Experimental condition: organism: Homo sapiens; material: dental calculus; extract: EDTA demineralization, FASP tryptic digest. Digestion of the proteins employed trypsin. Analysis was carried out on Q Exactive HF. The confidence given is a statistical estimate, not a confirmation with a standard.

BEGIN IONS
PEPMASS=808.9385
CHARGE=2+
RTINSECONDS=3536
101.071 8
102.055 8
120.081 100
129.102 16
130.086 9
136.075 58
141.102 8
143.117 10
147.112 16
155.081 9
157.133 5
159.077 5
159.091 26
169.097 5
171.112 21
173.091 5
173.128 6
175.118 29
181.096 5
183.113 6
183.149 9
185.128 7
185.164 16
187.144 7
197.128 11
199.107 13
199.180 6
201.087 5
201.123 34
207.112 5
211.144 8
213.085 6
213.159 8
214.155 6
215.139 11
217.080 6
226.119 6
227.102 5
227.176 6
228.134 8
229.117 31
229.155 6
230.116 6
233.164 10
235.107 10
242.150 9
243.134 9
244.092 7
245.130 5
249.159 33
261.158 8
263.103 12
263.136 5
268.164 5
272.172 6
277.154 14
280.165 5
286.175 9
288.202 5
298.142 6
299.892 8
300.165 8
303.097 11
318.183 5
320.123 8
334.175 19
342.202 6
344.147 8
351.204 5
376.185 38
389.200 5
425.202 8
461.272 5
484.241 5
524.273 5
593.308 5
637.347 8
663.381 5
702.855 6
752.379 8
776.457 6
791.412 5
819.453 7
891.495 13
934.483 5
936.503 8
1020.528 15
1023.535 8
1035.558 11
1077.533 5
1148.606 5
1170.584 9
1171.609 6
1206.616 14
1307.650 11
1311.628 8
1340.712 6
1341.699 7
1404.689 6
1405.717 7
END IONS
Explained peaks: y(1) (175.12); y(2) (288.20); y(5) (663.38); y(6) (776.46); y(7) (891.50); y(8) (1020.53); y(9) (1206.62); y(10) (1307.65); y(11) (1404.69); y(11) 2+ (702.86); b(2) (213.16); a(2) (185.16); internal LEV (342.20); internal EVF (376.19); immonium E (102.06); immonium F (120.08); immonium W (159.09)
Peptide matches:
1) LVPTWEDLEVFLR [very high]
Chemical formula: C77H117N17O21
Theoretical neutral mass: 1615.8610 Da